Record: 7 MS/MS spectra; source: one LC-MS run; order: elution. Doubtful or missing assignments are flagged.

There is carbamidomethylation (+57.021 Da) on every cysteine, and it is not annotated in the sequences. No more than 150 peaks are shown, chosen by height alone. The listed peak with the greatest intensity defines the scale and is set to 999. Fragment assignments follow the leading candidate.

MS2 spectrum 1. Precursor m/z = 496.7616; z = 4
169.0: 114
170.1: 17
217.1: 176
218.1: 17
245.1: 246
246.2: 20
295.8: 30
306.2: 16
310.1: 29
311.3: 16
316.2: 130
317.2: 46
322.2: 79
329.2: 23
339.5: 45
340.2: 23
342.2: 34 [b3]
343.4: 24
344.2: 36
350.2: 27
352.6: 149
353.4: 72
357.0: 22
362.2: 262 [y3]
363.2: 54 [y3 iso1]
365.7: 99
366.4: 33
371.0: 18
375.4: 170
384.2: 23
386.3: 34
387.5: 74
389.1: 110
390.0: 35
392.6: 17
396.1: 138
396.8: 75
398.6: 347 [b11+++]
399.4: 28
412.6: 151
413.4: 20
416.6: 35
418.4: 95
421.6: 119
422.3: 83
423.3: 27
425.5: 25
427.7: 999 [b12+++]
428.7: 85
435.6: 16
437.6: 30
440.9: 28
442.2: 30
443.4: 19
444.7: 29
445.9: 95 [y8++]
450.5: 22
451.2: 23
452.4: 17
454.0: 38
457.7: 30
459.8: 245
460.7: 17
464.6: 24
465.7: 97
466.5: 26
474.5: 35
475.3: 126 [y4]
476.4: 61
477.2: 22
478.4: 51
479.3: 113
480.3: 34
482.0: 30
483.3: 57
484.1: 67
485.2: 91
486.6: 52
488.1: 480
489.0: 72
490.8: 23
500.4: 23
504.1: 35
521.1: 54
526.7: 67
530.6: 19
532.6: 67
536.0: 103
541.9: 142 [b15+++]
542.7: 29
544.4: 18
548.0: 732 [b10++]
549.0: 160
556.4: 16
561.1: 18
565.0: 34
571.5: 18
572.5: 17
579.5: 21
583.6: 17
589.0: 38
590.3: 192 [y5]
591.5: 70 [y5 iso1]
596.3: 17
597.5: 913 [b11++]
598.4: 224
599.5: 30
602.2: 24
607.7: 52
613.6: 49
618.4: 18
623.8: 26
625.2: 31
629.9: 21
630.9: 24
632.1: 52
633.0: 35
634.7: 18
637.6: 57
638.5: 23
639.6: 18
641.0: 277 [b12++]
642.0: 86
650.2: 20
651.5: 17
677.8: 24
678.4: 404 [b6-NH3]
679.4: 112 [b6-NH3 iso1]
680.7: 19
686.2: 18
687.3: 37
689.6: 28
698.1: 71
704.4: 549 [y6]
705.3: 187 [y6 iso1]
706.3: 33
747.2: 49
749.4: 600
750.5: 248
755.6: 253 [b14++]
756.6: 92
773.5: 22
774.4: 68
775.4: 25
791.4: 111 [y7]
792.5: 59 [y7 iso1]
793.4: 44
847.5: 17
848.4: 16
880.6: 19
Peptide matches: {"GNK[Acetyl]KKPGMPNVSNDLSQK": "weak", "GNKK[Acetyl]KPGMPNVSNDLSQK": "very weak", "GNKKK[Acetyl]PGMPNVSNDLSQK": "very weak", "[Acetyl]-GNKKKPGMPNVSNDLSQK": "very weak"}
Too few site-determining ions to place the modification firmly.
Precursor neutral mass: 1983.017 Da

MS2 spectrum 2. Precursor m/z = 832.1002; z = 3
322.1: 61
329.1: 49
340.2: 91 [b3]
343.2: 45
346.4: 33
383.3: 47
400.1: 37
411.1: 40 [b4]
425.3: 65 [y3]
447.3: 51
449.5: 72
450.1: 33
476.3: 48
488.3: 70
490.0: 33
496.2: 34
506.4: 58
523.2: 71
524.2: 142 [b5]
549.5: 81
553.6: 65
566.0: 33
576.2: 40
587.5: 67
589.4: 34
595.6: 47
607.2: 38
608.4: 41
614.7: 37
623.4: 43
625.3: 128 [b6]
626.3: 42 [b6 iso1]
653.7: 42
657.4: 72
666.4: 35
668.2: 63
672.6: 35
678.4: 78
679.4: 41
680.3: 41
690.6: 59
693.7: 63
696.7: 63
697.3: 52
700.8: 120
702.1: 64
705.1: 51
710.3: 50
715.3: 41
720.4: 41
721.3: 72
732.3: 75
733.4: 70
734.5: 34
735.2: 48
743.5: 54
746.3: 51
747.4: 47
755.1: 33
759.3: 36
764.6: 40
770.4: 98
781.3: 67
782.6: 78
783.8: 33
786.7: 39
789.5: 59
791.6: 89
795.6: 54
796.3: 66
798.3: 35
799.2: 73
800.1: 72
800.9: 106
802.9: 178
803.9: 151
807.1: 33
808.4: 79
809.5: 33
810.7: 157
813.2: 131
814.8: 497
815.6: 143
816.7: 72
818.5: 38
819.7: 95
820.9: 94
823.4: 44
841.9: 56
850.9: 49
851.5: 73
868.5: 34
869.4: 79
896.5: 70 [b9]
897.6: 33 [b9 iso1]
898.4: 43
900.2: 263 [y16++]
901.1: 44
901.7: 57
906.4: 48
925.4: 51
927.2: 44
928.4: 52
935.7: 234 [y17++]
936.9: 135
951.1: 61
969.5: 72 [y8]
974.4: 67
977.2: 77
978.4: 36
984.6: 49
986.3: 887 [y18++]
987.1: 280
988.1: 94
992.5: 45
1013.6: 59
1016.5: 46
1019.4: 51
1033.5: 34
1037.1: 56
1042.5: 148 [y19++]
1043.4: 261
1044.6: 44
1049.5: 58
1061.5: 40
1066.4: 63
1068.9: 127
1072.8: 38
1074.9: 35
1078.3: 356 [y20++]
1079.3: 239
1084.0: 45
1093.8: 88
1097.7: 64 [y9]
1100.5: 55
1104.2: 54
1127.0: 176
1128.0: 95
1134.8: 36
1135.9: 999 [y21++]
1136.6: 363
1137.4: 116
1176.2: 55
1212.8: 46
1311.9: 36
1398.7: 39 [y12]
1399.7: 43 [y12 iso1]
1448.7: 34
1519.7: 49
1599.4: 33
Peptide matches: {"SHDALTAVTSLSVDKTSGEK[Acetyl]HLR": "moderate", "SHDALTAVTSLSVDK[Acetyl]TSGEKHLR": "very weak"}
Too few site-determining ions to place the modification firmly.
Precursor neutral mass: 2493.279 Da

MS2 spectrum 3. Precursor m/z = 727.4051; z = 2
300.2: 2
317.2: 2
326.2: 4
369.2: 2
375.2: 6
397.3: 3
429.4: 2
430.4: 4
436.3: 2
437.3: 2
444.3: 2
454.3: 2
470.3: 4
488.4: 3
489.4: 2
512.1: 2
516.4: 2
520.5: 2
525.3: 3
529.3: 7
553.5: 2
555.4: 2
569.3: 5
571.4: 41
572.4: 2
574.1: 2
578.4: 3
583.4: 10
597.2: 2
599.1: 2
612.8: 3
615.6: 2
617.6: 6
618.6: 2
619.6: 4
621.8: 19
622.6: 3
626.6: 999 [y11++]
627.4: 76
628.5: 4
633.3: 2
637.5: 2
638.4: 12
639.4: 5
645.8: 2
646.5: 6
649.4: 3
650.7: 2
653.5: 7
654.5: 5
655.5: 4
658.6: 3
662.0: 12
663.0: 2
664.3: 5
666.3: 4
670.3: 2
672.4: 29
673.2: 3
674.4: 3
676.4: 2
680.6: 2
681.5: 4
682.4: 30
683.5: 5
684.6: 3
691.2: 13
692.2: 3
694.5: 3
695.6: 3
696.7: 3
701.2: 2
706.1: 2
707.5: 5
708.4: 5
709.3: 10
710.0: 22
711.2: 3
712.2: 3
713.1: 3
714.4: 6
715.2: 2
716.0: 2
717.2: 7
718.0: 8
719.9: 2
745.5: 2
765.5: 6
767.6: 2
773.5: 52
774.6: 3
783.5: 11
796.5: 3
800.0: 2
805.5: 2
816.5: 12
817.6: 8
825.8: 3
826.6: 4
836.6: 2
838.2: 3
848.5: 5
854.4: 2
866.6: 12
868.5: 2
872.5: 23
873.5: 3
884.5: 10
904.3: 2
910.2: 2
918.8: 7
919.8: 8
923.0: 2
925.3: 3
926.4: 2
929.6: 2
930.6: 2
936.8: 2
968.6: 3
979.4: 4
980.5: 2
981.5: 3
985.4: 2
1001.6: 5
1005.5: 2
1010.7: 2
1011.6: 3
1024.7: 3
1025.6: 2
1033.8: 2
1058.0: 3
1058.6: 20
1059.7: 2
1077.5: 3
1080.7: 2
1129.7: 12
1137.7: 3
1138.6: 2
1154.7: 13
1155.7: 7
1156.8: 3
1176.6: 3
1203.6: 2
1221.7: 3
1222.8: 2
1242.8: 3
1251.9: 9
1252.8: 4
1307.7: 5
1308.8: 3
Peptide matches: {"MAPPQISAEVLK[Acetyl]K": "weak", "MAPPQISAEVLKK[Acetyl]": "very weak"}
Too few site-determining ions to place the modification firmly.
Precursor neutral mass: 1452.796 Da

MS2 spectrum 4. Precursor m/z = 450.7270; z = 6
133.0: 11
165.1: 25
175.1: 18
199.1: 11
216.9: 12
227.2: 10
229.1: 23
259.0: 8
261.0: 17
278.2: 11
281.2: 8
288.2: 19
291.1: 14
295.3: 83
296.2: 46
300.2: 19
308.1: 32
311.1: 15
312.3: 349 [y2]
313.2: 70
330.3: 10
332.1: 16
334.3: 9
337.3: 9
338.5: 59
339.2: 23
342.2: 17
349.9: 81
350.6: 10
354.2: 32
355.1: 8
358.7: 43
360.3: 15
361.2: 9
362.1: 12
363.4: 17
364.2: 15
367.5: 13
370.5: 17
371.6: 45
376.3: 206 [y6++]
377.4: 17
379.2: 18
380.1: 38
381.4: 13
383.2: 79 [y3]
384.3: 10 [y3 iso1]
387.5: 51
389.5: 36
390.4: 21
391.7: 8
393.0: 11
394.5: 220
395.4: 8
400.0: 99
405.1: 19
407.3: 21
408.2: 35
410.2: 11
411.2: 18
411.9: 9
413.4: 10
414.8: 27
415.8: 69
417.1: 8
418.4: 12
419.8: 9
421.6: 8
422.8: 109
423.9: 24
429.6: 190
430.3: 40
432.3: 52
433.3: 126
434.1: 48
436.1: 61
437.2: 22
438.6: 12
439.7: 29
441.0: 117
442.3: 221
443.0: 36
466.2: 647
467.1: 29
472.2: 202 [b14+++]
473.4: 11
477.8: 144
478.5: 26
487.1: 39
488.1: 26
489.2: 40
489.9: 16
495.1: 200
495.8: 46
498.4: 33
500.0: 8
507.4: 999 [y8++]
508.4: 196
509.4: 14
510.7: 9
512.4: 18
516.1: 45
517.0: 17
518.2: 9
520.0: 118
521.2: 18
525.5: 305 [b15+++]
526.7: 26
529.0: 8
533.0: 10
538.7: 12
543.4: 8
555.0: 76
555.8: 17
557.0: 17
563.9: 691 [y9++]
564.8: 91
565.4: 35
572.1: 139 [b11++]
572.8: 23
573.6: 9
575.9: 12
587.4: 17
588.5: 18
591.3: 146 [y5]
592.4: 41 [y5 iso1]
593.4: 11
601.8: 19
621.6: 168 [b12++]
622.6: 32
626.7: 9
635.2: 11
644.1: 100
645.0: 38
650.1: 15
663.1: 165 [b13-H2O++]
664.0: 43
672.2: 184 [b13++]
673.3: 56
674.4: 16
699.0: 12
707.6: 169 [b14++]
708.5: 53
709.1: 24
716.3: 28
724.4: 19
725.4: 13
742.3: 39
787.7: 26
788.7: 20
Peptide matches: {"LGLKEGRPFSGVTACLDFCAHAHR": "very strong"}
Formula: C117H183N37O33S2; Monoisotopic mass: 2698.3220 Da; Bonds covered: 10 of 23; Precursor neutral mass: 2698.318 Da

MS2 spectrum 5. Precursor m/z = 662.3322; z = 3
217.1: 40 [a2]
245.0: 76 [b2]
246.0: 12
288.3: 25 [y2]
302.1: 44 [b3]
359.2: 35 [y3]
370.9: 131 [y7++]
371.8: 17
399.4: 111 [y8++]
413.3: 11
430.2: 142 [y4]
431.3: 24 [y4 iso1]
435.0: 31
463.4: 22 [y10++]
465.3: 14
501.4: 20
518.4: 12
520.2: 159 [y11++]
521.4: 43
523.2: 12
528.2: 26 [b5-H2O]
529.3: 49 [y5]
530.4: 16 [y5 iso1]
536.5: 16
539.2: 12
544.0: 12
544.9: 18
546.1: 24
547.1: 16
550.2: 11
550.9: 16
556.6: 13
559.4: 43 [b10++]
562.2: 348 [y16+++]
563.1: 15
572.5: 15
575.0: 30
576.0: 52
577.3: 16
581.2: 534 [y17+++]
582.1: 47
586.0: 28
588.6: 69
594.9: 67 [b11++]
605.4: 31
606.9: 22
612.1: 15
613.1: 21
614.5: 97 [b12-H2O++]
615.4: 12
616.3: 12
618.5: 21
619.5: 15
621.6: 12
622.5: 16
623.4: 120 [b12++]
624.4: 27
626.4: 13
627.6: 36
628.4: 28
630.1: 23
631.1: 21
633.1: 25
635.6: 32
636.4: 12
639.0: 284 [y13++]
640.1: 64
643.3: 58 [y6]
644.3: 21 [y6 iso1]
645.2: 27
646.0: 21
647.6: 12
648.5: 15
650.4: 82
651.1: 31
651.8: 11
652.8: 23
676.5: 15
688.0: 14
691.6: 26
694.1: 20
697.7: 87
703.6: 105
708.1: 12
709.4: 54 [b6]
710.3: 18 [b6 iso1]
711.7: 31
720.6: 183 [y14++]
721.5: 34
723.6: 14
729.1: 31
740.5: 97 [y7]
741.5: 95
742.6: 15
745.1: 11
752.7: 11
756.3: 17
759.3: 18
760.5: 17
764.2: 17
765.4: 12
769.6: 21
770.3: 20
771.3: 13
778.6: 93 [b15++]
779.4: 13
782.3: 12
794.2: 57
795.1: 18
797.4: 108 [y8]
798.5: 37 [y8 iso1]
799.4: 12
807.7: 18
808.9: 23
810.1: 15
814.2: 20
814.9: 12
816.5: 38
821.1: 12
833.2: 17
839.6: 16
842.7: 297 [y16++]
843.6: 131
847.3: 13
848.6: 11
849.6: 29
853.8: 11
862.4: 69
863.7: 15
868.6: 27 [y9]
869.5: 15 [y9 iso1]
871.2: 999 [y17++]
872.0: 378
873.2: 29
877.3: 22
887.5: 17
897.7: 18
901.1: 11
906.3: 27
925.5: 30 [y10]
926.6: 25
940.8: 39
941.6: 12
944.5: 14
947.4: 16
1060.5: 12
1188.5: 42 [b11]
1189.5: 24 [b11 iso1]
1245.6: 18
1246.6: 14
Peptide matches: {"DEGPFYTHLGAGPNVAAIR": "very strong"}
Formula: C89H133N25O27; Monoisotopic mass: 1983.9803 Da; Bonds covered: 14 of 18; Precursor neutral mass: 1983.975 Da

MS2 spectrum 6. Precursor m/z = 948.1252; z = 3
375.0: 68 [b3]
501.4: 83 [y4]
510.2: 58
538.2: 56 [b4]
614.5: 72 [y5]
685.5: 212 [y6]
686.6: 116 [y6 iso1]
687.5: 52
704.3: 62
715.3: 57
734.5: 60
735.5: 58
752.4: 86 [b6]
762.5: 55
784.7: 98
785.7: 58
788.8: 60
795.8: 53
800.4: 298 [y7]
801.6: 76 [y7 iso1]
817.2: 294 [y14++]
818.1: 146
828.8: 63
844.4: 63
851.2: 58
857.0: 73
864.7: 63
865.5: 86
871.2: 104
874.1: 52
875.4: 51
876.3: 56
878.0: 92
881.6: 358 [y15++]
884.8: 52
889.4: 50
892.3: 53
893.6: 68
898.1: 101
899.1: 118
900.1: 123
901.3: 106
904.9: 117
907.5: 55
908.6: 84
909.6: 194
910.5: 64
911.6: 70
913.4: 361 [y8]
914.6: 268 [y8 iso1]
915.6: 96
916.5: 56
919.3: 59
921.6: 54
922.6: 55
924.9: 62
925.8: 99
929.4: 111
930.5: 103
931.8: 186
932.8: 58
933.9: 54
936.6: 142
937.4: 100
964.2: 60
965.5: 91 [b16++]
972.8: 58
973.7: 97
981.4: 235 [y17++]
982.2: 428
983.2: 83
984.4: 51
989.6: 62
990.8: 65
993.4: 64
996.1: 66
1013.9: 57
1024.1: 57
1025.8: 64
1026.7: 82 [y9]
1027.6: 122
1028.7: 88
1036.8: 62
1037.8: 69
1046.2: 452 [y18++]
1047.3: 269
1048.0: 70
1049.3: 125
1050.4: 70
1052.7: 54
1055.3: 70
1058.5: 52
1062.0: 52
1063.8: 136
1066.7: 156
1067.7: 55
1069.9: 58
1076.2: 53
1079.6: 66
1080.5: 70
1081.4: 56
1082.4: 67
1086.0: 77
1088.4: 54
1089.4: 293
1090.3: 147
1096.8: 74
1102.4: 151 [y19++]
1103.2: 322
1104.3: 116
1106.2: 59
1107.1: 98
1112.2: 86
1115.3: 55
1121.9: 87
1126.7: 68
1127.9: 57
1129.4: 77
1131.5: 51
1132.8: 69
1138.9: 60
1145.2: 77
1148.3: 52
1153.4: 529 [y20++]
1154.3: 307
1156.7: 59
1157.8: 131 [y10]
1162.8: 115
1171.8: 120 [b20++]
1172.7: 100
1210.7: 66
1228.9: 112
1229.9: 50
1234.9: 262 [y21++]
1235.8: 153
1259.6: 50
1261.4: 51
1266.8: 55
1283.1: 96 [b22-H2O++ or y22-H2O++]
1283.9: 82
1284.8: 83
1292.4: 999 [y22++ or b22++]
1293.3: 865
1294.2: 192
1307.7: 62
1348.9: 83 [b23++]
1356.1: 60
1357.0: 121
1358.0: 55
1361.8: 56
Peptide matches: {"MQDYTLEAEEGRDM[Oxidation]MLLDALIQLK": "strong", "MQDYTLEAEEGRDMM[Oxidation]LLDALIQLK": "very weak"}
Too few site-determining ions to place the modification firmly.
Formula: C121H200N30O42S3; Monoisotopic mass: 2841.3599 Da; Bonds covered: 15 of 23; Precursor neutral mass: 2841.354 Da

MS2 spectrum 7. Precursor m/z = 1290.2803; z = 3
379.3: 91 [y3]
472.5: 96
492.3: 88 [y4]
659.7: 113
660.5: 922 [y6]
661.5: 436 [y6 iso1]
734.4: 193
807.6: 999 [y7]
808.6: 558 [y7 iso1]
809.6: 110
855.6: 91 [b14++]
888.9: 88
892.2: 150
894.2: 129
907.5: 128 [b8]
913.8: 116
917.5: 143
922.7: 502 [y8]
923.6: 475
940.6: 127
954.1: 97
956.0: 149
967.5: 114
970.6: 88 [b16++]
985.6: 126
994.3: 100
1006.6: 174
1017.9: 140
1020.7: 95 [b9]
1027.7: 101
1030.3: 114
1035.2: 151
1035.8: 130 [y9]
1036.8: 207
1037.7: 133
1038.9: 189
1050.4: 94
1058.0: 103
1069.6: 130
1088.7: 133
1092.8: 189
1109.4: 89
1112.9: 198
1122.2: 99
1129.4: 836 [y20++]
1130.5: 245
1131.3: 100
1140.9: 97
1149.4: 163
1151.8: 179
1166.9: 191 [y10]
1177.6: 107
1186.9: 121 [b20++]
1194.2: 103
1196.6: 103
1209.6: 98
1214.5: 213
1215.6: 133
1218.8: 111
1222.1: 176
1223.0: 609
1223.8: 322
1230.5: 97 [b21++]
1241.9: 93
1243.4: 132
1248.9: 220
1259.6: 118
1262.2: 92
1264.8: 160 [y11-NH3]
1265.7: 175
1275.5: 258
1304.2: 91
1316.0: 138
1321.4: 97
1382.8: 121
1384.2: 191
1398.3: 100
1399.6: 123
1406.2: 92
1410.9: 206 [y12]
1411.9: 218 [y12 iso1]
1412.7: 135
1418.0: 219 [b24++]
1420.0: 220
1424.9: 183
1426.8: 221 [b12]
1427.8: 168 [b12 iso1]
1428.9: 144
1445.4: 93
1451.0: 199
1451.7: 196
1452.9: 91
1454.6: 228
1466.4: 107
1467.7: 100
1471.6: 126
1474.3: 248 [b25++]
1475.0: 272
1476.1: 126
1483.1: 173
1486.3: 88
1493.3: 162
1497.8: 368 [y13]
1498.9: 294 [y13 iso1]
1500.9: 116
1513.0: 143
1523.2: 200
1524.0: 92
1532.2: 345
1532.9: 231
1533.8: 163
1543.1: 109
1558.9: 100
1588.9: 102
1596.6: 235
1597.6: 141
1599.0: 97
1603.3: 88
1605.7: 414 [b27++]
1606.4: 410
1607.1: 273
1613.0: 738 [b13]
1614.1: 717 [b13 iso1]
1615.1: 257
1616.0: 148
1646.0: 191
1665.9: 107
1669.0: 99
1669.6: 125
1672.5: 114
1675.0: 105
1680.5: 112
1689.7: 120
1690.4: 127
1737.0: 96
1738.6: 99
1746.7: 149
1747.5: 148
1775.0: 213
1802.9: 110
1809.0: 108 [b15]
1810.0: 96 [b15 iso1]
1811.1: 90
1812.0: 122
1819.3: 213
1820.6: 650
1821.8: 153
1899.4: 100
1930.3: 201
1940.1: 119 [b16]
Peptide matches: {"LTK[Acetyl]GQEHALENYWPVMGVEFSEDMLDFPALFGR": "very strong"}
Formula: C177H258N42O52S2; Monoisotopic mass: 3867.8277 Da; Bonds covered: 16 of 32; Precursor neutral mass: 3867.819 Da

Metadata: Protease used: trypsin. Tandem mass spectra were obtained on LTQ Orbitrap Elite by means of CID fragmentation. Fragment masses are of low resolution, good to about 0.5 m/z.